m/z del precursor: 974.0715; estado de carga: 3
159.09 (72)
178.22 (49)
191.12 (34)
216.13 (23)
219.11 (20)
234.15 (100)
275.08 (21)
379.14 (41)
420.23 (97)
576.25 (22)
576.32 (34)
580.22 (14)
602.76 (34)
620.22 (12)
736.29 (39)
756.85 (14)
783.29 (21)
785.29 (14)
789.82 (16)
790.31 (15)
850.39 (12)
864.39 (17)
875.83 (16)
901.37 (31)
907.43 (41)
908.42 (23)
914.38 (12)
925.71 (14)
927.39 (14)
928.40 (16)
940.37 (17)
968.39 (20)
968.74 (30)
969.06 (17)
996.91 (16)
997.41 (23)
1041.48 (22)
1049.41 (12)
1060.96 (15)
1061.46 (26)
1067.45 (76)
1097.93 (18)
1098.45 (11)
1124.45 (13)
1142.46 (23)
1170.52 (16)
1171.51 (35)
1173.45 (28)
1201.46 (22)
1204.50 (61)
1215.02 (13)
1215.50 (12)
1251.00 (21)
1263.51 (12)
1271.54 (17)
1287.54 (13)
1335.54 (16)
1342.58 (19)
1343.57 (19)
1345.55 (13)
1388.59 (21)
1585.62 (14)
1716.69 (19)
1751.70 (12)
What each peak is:
234.15 → y2 +SK
420.23 → y3 +W
576.32 → y5 +GV
907.43 → y8 +SED
1067.45 → y9 +C(+57.02)
1204.50 → y10 +H
602.76 → y10++
1335.54 → y11 +M
789.82 → y13++ +NE
875.83 → y15++ +GD
940.37 → y16++ +E
996.91 → y17++ +I
1060.96 → y18++ +K
1271.54 → y22++
901.37 → y23+++ +C(+57.02)
219.11 → b2 +FA
379.14 → b3 +C(+57.02)
580.22 → b5 +NS
928.40 → b8 +GYK
1041.48 → b9 +I
1170.52 → b10 +E
1342.58 → b12 +GD
1716.69 → b15 +NEM
927.39 → b16++ +H
1201.46 → b21++
1251.00 → b22++ +V
216.13 → y2-H2O
620.22 → b6-NH3
783.29 → b7-NH3
191.12 → a2
968.39 → precursor-NH3+++
275.08 → internal-C(+57.02)N
159.09 → imm(W)
997.41 → y17++ isotope
1061.46 → y18++ isotope
Proposed sequence: FAC(+57.02)NSGYKIEGDNEMHC(+57.02)SEDGVWSK, probability 0.99
Elemental formula: C122H178N34O44S3 | Monoisotopic mass: 2919.1898 Da | Mass error: +1.0 ppm | Matched intensity: 66% | Bond coverage: 16 of 24 | Precursor neutral mass: 2919.193 Da | Order not shown by the fragments: F1-A2, N4-S5, G6-Y7, G11-D12, N13-E14, S18-D20, S24-K25

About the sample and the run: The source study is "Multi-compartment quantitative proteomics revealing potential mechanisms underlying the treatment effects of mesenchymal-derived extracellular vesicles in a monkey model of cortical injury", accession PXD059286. Taxonomy: Macaca mulatta. The sample: material: depleted plasma; health: cortical injury of primary motor cortex; time: 14 days after injury (before second infusion). For digestion, trypsin was used. Fragmentation was carried out by HCD, with Orbitrap Fusion Lumos as the instrument.